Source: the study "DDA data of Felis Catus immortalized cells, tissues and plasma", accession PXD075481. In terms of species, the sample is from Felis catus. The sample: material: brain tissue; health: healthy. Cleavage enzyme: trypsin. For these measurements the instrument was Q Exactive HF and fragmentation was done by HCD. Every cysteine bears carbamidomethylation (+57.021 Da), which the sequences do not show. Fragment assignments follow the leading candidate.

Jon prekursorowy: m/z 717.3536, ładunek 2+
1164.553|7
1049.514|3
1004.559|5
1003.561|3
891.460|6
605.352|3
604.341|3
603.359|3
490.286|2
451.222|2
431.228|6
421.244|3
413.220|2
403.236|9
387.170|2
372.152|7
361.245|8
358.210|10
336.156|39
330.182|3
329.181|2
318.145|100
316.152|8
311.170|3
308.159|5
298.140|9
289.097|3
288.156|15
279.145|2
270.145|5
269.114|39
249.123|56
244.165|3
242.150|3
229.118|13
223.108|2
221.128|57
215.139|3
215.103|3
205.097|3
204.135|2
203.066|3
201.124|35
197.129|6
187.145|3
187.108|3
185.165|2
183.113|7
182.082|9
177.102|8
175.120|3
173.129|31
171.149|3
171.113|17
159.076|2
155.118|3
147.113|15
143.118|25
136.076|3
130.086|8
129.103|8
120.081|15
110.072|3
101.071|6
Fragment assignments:
- y1+, 147.113
- y3+, 361.245
- y4+, 490.286
- y7+, 891.460
- y9+, 1049.514
- y10+, 1164.553
- b2+, 171.113
- y1-H2O+, 129.103
- y1-NH3+, 130.086
- a2+, 143.118
- Q immonium, 101.071
Leading candidate: GLVDSACQLETLK
P(correct): 0.90
Formula: C60H104N16O22S
Share of listed intensity explained: 15%
Bond coverage: 7 of 12
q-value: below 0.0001
Residues the ladder does not order: G1-L2, S5-A6, C7-L9, T11-L12